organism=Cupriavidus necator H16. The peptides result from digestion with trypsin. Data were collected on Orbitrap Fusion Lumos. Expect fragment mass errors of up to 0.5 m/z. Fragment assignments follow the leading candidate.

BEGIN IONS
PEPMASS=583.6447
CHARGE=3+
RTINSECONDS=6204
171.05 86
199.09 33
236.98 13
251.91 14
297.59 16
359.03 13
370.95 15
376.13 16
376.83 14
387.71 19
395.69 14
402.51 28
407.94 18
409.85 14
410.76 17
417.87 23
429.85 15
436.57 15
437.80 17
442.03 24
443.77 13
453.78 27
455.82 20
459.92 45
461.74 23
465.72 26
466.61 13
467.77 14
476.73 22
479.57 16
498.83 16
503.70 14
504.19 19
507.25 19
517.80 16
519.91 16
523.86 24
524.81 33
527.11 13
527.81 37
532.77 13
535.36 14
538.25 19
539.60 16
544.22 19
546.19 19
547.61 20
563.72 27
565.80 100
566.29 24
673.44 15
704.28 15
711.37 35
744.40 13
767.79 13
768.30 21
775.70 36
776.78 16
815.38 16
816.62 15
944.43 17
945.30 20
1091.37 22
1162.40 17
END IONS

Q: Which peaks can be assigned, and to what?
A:
673.44	y6+
744.40	y7+ +A
815.38	y8+ +A
944.43	y9+ +E
546.19	y10++ +F
711.37	y14++
775.70	y15++ +E
517.80	y15+++
199.09	b2+ +VV
467.77	b9++
171.05	a2+

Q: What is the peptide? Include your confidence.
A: VVESGDAFEAALASVKR
Probability: 99%
Runners-up: nothing close